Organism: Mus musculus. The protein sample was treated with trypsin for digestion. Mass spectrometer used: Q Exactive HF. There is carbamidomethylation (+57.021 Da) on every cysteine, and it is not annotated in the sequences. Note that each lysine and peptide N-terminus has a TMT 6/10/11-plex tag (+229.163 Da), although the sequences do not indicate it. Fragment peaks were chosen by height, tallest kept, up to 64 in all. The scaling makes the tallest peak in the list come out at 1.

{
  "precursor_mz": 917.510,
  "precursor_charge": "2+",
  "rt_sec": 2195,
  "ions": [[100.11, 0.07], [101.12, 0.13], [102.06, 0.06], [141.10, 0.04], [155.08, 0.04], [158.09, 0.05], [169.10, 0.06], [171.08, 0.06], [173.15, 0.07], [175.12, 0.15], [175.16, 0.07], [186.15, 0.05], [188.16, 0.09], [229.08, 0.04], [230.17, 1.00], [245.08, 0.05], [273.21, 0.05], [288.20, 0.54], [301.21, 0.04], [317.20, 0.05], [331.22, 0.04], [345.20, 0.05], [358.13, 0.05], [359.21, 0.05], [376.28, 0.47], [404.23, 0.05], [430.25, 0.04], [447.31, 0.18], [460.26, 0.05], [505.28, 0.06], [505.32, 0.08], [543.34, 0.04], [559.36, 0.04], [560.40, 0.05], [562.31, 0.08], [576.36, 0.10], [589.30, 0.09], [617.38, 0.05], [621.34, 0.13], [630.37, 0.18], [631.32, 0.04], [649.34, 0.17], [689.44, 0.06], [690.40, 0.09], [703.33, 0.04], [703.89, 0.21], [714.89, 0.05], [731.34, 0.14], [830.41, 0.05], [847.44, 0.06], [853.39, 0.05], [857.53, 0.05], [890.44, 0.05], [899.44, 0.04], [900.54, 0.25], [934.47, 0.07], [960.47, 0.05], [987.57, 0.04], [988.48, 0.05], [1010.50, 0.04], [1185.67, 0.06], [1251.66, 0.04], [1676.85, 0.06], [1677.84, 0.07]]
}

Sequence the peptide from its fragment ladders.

Neutral mass 1833.005 Da (precursor m/z 917.510, 2+).

y series, C-terminal residue first, counted from water plus a proton (19.018):
y1 376.28: +357.26 = K(+229.16)
y2 505.32: +129.04 = E
y3 576.36: +71.04 = A
y4 690.40: +114.04 = N
y6 900.54: +210.14 = a gap that may be L/I + P (this step gives no order)
y7 987.57: +87.03 = S
y9 1185.67: +198.10 = a gap that may be P + T (this step gives no order)
From the last y ion up to MH+: 648.34 = a stretch that the mass alone does not identify

b ladder, read from the N-terminal end, beginning with a proton (1.007):
b1 317.20: +316.19 = S with the terminal +229.16
b2 404.23: +87.03 = S
b3 505.28: +101.05 = T
b4 562.31: +57.03 = G
b5 649.34: +87.03 = S
b7 847.44: +198.10 = a gap that may be P + T (this step gives no order)
b8 934.47: +87.03 = S

Partial sequence: SSTGS{198.10}S{210.14}NAEK.

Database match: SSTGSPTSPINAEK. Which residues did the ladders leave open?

The gap of 198.10 is PT, calculated 198.100.
The gap of 210.14 is PI, calculated 210.137.
Its calculated mass is 1832.989 Da, and the precursor gives 1833.005.

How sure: 0.90
Peak annotations:
* 376.28 = y1
* 505.32 = y2
* 576.36 = y3
* 690.40 = y4
* 900.54 = y6
* 987.57 = y7
* 1185.67 = y9
* 317.20 = b1
* 404.23 = b2
* 505.28 = b3
* 562.31 = b4
* 649.34 = b5
* 847.44 = b7
* 934.47 = b8
* 631.32 = b5-18
* 621.34 = a5
* 102.06 = Imm-E
* 230.17 = intact tag